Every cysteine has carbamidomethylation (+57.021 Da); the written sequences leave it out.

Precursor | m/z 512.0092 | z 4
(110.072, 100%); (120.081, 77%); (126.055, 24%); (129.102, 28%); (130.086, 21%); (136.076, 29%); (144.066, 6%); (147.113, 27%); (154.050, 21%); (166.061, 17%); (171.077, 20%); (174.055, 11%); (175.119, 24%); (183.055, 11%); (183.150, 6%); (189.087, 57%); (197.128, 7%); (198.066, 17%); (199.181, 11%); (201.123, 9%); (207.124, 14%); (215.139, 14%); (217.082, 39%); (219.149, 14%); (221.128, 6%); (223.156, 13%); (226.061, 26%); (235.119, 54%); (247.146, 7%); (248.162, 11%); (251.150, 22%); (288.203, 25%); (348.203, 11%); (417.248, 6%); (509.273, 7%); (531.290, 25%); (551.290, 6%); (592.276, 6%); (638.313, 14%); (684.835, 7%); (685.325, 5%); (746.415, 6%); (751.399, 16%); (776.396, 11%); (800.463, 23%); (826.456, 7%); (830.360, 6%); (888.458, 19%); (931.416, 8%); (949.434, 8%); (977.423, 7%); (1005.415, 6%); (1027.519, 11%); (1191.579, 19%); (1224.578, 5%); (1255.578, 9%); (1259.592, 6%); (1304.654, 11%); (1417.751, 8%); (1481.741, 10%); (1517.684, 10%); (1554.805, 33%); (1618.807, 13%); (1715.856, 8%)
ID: SEIPHLLYGM(+15.99)HLENFTK [99%]
Modifications: oxidation on M10
Formula: C93H141N23O27S
Calculated monoisotopic mass: 2044.0088 Da
Mass error: -0.5 ppm
Observed mass: 2044.008 Da
Ion assignments:
110.072,imm. H
120.081,imm. F
129.102,y1-H2O
130.086,y1-NH3
136.076,imm. Y
147.113,y1
189.087,a2
207.124,internal-PH-CO
217.082,b2
223.156,internal-HL-CO
235.119,internal-PH
248.162,y2
251.150,internal-HL
348.203,internal-IPH
509.273,y4
638.313,y5
684.835,y11++
751.399,y6
888.458,y7
1191.579,y10-CH4SO
1255.578,y10
1417.751,y12-CH4SO
1481.741,y12
1554.805,y13-CH4SO
1618.807,y13
1715.856,y14

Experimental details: The study covers Spodoptera frugiperda and Trichoplusia ni. Recorded for this sample: strain: Sf21; material: cells; extract: tryptic peptides, high pH reversed-phase prefractionated; method: MaxQuant Andromeda peak list, HCD FTMS. Protease used: trypsin. Fragment m/z values are singly charged equivalents where a charge could be assigned, and as recorded otherwise.